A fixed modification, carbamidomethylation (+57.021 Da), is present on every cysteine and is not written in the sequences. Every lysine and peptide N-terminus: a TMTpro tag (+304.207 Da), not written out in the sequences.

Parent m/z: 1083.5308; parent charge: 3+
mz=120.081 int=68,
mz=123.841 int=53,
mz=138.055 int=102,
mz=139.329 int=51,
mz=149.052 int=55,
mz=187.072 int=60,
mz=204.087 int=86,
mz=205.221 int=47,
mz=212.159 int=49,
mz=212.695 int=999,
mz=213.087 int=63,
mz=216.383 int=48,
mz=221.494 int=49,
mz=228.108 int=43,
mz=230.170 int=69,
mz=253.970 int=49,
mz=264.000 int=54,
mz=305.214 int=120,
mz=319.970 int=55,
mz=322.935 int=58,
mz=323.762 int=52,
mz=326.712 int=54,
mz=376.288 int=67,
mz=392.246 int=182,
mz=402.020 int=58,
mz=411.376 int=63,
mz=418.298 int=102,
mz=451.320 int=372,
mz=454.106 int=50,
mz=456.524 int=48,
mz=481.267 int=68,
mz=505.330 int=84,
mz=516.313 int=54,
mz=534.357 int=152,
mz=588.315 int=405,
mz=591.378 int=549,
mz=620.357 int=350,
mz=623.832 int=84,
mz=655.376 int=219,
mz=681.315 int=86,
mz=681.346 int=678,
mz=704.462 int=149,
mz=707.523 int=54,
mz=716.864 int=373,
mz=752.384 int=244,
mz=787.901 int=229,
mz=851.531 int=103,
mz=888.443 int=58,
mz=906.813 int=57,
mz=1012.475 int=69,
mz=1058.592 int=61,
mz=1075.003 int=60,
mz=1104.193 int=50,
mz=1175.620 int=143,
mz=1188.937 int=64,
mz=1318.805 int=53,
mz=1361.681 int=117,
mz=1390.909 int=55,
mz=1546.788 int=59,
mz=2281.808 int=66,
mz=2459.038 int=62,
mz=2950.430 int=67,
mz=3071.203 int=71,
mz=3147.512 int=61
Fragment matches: y1 +K 451.320 | y3 +GM[Oxidation] 655.376 | b1 +L 418.298 | b5++ 481.267 | b7 +VD 1175.620 | b7++ 588.315 | b8++ +A 623.832 | b9 +D 1361.681 | b9++ 681.346 | b10++ +A 716.864 | b11++ +A 752.384 | b12++ +A 787.901 | y2-CH4SO 534.357 | y3-CH4SO 591.378 | y4-CH4SO 704.462 | y5-CH4SO 851.531 | immonium F 120.081 | tag ion 305.214
Best candidate: LREEEVDADAAAAEEEDGEFLGM[Oxidation]K - 90%
Chemical formula: C125[13C]14H220N30[15N]4O52S
Monoisotopic mass: 3247.5688 Da
Precursor mass error: +0.6 ppm
Intensity explained: 50%
Bond coverage: 10 of 23
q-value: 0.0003
Protein match: Protein YIPF3 (Yipf3, Q6TUD4)
Species: Rattus norvegicus
Precursor neutral mass: 3247.571 Da
Residues the ladder does not order: R2-E5, V6-D7, A13-L21, G22-M23

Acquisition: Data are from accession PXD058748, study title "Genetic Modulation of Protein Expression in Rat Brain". Origin (species): Rattus norvegicus. Recorded for this sample: material: whole brain. The digesting enzyme was trypsin. Spectra were acquired by HCD fragmentation; the instrument was Orbitrap Fusion.